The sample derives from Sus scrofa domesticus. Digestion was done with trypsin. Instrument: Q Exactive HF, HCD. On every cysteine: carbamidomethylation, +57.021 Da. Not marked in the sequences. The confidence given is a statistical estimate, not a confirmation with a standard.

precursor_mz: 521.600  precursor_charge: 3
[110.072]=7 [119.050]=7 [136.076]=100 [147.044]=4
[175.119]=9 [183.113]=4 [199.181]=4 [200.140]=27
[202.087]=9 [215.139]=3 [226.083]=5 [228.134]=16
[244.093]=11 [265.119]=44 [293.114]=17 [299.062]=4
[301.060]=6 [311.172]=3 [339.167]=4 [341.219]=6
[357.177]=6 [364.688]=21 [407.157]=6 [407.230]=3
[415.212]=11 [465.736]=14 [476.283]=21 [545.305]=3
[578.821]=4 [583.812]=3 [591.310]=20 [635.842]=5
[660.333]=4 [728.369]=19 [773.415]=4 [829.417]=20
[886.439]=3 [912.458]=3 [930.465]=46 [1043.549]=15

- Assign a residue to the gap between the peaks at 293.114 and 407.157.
  Measured gap 114.043 versus residue mass 114.043: a match to asparagine (N).

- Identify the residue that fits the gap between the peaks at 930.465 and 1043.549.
  The spacing of 113.084 matches leucine or isoleucine (L/I), whose residue mass is 113.084.

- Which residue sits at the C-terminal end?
  It is arginine (R).

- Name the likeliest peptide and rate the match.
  {"YENLITTHDSTIR": "99%"}

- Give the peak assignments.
  imm H: 110.07
imm Y: 136.08
y(1): 175.12
int NL-CO: 200.14
int IT: 215.14
int EN-H2O: 226.08
int NL: 228.13
int EN: 244.09
a(2): 265.12
b(2): 293.11
int ENL-H2O: 339.17
int NLI: 341.22
int ENL: 357.18
y(6) 2+: 364.69
b(3): 407.16
y(7) 2+: 415.21
y(8) 2+: 465.74
y(4): 476.28
y(10) 2+: 578.82
y(5): 591.31
y(11) 2+: 635.84
y(6): 728.37
y(7): 829.42
y(8)-H2O: 912.46
y(8): 930.47
y(9): 1043.55

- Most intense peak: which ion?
  Ion imm Y is the peak at m/z 136.076: the immonium ion of tyrosine.

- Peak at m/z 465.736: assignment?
  Identity of m/z 465.736: y(8) 2+ - the last 8 residues (TTHDSTIR), charge 2+.

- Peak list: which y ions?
  y1, y4, y5, y6, y7, y8, y9, y10 and y11.